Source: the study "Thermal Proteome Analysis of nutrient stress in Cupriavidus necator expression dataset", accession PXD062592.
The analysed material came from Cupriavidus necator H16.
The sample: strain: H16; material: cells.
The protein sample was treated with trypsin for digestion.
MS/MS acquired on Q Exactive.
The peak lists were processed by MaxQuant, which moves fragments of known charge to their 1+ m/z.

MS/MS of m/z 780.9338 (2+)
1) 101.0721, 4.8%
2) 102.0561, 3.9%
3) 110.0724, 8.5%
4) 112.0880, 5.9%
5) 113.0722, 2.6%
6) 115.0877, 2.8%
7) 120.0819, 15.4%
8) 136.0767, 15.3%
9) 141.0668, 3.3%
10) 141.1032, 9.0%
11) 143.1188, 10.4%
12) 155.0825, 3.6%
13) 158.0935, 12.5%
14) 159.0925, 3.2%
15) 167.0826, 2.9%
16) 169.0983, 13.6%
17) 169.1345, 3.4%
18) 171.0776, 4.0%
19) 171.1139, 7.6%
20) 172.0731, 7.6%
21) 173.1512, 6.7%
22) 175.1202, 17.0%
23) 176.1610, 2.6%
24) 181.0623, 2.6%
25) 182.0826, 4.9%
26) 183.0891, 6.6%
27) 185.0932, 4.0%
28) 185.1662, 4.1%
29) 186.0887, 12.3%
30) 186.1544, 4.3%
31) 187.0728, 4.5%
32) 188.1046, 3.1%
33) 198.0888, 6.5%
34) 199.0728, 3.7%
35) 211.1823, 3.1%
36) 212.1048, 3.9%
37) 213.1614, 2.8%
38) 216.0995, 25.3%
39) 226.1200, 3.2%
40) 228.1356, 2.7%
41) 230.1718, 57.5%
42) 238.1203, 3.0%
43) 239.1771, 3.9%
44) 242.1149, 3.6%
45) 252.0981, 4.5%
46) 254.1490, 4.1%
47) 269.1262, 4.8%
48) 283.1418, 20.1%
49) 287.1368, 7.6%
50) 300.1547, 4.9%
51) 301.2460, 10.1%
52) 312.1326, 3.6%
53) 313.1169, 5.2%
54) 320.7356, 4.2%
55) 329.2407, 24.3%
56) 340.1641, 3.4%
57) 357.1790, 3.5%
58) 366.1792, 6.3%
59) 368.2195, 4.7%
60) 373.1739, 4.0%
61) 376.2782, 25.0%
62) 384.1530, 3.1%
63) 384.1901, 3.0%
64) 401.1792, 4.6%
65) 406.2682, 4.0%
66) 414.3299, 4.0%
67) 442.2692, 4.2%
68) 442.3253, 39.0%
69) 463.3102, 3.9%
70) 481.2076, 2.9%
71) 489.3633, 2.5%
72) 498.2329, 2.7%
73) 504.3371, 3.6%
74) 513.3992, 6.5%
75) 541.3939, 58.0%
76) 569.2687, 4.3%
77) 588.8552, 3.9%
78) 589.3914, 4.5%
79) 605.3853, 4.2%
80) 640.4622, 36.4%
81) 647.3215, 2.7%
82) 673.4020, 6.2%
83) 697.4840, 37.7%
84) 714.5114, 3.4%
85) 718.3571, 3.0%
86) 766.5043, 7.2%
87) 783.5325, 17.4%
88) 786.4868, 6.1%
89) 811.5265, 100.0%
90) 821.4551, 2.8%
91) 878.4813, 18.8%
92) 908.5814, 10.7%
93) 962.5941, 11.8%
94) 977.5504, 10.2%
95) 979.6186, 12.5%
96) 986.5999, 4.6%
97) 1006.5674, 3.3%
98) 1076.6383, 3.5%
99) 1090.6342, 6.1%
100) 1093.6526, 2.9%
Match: [TMT6plex]-VLVVGNPANTNAY (prob. 99%)
Modified residues: a TMT 6/10/11-plex tag on the N-terminus | Theoretical neutral mass: 1559.8510 Da | Error: +1.3 ppm | Intensity explained: 64% | Protein match: Malate dehydrogenase (mdh, Q0K8F5) | Protein positions: 127-139 | Observed mass: 1559.853 Da | Specificity: one end was not made by the enzyme
Peak assignments: 811.53 b6 | 541.39 b3 | 230.17 intact tag | 442.33 b2 | 697.48 b5 | 640.46 b4 | 216.10 int NT | 329.24 b1 | 283.14 int NPA | 783.53 a6 | 136.08 Y immonium | 169.10 int PA | 979.62 b8 | 158.09 int AN-CO | 186.09 int AN | 962.59 b8-NH3 | 908.58 b7 | 301.25 a1 | 141.10 int PA-CO | 172.07 int GN | 287.14 int ANT | 513.40 a3 | 198.09 int NT-H2O | 182.08 y1 | 269.13 int GNP | 401.18 int ANTN | 569.27 int PANTNA | 185.17 int LV-CO | 414.33 a2 | 212.10 int NP | 1076.64 b9-NH3 | 340.16 int GNPA | 188.10 int NT-CO | 384.19 int PANT | 1093.65 b9 | 213.16 int LV | 498.23 int PANTN